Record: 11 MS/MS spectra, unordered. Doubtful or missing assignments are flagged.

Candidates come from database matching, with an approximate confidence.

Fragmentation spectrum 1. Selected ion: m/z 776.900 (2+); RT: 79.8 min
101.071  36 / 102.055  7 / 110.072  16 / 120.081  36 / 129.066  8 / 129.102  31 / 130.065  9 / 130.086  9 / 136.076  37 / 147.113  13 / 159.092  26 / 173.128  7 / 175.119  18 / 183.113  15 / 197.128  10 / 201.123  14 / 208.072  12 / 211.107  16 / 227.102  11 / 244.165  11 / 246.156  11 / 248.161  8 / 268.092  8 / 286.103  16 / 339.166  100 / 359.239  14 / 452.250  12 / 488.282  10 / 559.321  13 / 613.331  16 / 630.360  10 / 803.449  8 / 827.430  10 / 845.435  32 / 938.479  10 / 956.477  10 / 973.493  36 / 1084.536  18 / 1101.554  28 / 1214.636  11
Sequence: no reliable match

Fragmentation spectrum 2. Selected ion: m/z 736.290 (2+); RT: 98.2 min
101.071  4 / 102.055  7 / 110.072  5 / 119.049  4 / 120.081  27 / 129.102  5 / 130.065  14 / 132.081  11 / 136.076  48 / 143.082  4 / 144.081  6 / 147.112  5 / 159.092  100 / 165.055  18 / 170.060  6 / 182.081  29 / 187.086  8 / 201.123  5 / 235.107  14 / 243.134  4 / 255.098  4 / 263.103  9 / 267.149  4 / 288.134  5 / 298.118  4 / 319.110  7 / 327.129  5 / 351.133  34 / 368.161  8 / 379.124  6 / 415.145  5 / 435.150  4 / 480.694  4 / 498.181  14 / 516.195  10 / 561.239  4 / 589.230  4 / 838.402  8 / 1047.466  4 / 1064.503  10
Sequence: unidentified

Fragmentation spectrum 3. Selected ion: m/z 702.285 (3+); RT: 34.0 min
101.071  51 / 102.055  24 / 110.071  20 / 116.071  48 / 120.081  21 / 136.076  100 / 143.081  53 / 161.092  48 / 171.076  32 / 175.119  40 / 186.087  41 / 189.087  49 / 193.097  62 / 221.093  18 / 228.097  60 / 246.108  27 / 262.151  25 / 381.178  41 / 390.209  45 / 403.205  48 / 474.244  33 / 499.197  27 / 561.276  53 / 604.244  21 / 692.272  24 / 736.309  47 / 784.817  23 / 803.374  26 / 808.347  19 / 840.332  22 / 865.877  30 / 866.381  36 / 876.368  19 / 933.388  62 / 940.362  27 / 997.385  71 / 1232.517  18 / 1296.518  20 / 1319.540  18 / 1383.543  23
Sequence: no reliable match

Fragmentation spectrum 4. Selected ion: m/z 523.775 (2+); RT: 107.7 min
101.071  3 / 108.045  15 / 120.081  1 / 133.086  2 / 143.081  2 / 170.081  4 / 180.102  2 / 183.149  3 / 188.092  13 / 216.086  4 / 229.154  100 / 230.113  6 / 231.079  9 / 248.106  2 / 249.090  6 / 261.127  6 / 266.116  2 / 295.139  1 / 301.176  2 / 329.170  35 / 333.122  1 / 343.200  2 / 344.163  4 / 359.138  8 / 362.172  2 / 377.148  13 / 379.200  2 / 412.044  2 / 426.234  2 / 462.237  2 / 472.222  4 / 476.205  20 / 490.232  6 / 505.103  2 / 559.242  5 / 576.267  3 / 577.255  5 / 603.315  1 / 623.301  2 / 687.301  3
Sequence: no confident match

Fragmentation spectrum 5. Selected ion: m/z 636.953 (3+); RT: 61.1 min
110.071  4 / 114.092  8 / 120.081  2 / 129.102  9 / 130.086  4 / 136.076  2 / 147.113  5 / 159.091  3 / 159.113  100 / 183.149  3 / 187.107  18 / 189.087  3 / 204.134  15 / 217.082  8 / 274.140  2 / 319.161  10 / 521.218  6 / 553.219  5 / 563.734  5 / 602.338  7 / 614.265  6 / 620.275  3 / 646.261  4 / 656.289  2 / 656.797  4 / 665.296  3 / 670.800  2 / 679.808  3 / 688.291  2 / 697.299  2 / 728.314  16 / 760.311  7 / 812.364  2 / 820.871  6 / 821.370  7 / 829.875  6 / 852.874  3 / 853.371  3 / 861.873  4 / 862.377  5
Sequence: no reliable match

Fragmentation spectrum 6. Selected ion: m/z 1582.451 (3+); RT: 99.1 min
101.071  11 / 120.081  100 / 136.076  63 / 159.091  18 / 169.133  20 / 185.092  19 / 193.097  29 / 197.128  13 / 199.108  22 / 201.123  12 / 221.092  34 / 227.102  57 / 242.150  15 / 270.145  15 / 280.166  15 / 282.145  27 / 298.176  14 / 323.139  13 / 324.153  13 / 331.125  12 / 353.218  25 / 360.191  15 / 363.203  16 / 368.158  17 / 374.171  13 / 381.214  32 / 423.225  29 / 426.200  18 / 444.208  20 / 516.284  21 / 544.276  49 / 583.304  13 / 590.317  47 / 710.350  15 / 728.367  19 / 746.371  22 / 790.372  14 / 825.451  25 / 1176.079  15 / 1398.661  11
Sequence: unidentified

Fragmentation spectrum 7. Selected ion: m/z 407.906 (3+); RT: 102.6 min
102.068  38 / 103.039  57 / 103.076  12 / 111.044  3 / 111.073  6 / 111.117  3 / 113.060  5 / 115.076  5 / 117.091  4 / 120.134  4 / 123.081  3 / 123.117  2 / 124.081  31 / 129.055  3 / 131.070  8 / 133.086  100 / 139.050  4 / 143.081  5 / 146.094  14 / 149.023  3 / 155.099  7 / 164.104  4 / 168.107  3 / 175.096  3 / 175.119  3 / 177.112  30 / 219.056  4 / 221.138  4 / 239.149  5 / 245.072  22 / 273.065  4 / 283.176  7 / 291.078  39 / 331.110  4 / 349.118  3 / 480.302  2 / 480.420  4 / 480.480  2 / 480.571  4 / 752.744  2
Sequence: unknown

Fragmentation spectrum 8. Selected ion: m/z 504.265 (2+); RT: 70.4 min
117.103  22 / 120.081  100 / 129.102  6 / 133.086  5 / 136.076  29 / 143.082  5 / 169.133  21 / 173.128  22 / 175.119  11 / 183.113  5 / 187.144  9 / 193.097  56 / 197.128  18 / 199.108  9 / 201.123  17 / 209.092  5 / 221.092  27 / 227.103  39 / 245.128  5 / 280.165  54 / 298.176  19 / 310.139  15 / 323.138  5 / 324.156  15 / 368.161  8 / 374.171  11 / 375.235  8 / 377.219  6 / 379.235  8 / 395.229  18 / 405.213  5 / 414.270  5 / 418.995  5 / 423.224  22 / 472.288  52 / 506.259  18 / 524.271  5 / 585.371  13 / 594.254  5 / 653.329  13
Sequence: no reliable match

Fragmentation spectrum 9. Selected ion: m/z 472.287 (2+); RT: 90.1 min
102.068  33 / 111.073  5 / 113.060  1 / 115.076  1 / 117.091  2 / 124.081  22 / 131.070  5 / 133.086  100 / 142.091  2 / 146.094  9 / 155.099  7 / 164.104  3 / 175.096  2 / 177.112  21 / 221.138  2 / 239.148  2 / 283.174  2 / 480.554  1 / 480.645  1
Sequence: unassigned

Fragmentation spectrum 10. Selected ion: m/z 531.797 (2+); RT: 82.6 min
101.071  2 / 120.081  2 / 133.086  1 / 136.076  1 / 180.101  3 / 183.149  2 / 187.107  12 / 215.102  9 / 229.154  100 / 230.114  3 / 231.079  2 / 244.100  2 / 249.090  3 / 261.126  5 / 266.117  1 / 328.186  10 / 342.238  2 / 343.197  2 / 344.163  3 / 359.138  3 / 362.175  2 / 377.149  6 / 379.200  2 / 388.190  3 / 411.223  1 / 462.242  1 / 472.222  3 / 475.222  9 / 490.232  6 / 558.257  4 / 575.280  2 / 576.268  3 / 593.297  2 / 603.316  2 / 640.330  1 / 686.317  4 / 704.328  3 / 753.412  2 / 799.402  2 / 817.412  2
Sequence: unidentified

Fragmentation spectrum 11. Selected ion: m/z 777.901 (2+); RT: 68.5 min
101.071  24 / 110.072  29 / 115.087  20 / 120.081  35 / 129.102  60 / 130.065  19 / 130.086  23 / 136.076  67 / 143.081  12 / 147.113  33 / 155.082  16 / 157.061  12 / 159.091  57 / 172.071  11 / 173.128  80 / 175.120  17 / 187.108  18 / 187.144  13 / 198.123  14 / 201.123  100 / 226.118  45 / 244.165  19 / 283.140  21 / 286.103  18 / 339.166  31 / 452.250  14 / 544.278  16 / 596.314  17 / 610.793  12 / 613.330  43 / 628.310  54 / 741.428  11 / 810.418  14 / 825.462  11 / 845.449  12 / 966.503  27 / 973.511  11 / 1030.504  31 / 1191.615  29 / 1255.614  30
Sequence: SLVPQGVM(+15.99)QFGTFK
Chance of being right: 85%
PTMs: oxidation on M8
Matched intensity: 53%
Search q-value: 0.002
From protein: DNA repair protein XRCC1 (XRCC1, Q9UB07)
Species: Drosophila melanogaster
Order taken from the database: S1-L2, P4-Q5, G6-F10, G11-F13
Labelled peaks: 101.071 immonium Q; 120.081 immonium F; 129.102 y1-H2O; 130.086 y1-NH3; 147.113 y1; 173.128 a2; 201.123 b2; 283.140 PQG internal; 452.250 y4; 596.314 y11-CH4SO^2; 628.310 y11^2; 810.418 b8-H2O; 966.503 y9-CH4SO; 1030.504 y9; 1191.615 y11-CH4SO; 1255.614 y11

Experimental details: Derived from Drosophila melanogaster. Digestion protease: trypsin. Data were collected with HCD fragmentation on Q Exactive.